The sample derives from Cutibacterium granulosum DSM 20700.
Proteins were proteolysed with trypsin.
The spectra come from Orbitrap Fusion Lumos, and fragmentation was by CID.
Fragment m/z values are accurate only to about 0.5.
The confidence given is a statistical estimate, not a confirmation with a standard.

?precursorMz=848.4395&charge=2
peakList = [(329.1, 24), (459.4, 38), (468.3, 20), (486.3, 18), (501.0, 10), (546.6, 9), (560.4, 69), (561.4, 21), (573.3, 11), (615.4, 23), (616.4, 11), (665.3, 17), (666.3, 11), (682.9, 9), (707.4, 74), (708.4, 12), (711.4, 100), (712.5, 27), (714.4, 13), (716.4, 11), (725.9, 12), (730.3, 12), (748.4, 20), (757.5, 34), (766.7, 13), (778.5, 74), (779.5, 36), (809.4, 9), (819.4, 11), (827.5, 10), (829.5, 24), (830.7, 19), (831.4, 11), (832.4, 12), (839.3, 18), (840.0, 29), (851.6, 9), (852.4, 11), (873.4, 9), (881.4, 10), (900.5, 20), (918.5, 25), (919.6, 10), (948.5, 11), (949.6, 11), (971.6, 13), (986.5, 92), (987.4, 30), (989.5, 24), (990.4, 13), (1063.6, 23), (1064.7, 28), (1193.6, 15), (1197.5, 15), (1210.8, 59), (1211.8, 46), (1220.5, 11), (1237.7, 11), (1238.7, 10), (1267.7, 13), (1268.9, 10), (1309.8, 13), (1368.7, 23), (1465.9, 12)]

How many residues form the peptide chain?
The peptide is 16 residues long.

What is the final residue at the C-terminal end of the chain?
Arginine, i.e. R.

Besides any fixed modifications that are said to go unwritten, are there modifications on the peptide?
No modification to report.

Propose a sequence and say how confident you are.
VDATVFDVAAFTNLGR
Assignment confidence: 0.99
Alternative assignments: n/a

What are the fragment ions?
y(4) 459.4
y(5) 560.4
y(6) 707.4
y(7) 778.5
y(9) 948.5
y(10) 1063.6
y(11) 1210.8
y(12) 1309.8
b(5) 486.3
b(7) 748.4
b(9) 918.5
b(10) 989.5
b(12) 1237.7
b(5)-H2O 468.3
b(6)-H2O 615.4
b(8)-H2O 829.5
b(9)-H2O 900.5
b(10)-H2O 971.6
y(5) M+1 561.4
b(6)-H2O M+1 616.4
y(6) M+1 708.4
y(7) M+1 779.5
b(9) M+1 919.6
b(10) M+1 990.4
y(11) M+1 1211.8
b(12) M+1 1238.7

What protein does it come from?
UDP-N-acetylmuramoyl-L-alanyl-D-glutamate--2,6-diaminopimelate ligase (murE, U1EWU2), residues 235 to 250.

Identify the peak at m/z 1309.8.
The ion observed at m/z 1309.8 is y(12). It represents the last 12 residues (VFDVAAFTNLGR), charge 1+.